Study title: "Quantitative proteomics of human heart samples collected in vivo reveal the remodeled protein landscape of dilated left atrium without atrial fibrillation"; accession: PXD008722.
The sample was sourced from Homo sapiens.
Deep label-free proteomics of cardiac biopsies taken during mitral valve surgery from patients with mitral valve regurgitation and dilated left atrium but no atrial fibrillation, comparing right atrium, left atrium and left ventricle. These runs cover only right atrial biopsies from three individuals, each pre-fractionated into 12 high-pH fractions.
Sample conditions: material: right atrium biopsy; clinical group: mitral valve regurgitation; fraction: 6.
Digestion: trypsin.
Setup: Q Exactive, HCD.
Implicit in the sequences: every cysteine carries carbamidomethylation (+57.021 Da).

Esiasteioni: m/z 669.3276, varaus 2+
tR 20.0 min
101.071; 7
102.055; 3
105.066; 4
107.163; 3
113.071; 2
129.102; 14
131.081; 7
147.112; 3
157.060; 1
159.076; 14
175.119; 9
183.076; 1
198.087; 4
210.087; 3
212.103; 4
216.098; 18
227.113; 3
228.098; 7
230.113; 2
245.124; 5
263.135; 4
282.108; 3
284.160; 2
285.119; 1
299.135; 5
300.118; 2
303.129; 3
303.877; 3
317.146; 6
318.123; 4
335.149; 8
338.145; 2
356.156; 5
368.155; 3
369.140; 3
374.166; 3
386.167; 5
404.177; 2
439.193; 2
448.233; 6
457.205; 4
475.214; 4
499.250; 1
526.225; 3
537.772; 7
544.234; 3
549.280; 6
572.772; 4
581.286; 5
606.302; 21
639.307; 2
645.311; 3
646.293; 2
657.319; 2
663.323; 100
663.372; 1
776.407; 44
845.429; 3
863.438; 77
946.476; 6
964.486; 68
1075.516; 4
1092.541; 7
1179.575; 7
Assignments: y(6)+ (663.323), y(8)+ (863.438), y(9)+ (964.486), y(7)+ (776.407), y(5)+ (606.302), internal SQ (216.098), b(2)+ (159.076), y(1)+ (175.119), y(2)+ (335.149), b(3)-H2O+ (228.098), y(10)+ (1092.541), immonium Q (101.071), a(2)+ (131.081), y(11)+ (1179.575), y(10)-H2O++ (537.772), internal SQT (317.146), y(4)+ (549.280), y(9)-H2O+ (946.476), y(3)+ (448.233), internal SQT-H2O (299.135), y(11)-H2O++ (581.286), b(4)-H2O+ (356.156), y(10)-NH3+ (1075.516), y(2)-NH3+ (318.123), internal SQ-H2O (198.087), b(5)-H2O+ (457.205), internal QT-H2O (212.103), b(5)+ (475.214), b(6)-H2O+ (544.234), y(8)-H2O+ (845.429), internal SSQ (303.129), b(4)+ (374.166), y(6)-H2O+ (645.311), internal QT (230.113), y(6)-NH3+ (646.293), b(7)-H2O+ (657.319), internal SSQT (404.177), internal SSQ-H2O (285.119)
Likeliest peptide: ASSQTSLGGTICR
Confidence: confident
Formula: C52H92N18O21S | Intensity explained: 85% | Protein match: Myomesin-2 (MYOM2, P54296) | Residues: 57-69 | Organism: Homo sapiens | Residues whose order the peaks leave open: A1-S2